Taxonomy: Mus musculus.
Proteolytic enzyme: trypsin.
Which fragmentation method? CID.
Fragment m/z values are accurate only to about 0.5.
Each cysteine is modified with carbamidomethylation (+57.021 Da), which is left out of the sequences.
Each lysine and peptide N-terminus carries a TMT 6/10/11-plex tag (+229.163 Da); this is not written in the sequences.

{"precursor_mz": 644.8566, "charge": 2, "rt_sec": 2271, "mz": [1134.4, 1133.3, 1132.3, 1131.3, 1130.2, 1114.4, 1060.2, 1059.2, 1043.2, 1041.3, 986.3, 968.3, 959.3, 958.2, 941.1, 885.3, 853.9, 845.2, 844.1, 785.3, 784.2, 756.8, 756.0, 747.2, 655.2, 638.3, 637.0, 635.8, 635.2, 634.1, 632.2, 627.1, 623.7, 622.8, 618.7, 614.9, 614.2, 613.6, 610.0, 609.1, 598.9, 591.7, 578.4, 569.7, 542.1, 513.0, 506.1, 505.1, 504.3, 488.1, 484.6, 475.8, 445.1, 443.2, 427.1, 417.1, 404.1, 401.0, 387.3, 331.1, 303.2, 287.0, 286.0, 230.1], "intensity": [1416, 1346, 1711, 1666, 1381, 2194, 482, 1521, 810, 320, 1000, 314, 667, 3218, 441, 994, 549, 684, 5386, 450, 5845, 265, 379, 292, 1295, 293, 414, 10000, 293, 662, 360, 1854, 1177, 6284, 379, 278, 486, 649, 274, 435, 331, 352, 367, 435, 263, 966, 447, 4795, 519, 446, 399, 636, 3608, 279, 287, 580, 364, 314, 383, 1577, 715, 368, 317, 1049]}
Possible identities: {"TNPIETTGAR": "high"}
Modifications: only the fixed ones; Chemical formula: C51[13C]4H94N15[15N]O19; Explained intensity: 63%; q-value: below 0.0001; Measured neutral mass: 1287.699 Da
Fragment assignments:
404.1 y4+
505.1 y5+
634.1 y6+
747.2 y7+
844.1 y8+
958.2 y9+
331.1 b1+
445.1 b2+
542.1 b3+
655.2 b4+
784.2 b5+
885.3 b6+
986.3 b7+
1043.2 b8+
1114.4 b9+
286.0 y3-NH3+
488.1 y5-NH3+
427.1 b2-H2O+
638.3 b4-NH3+
968.3 b7-H2O+
417.1 a2+
627.1 a4+
635.8 parent-H2O++
506.1 y5+ isotope
635.2 y6+ isotope
785.3 b5+ isotope
845.2 y8+ isotope
959.3 y9+ isotope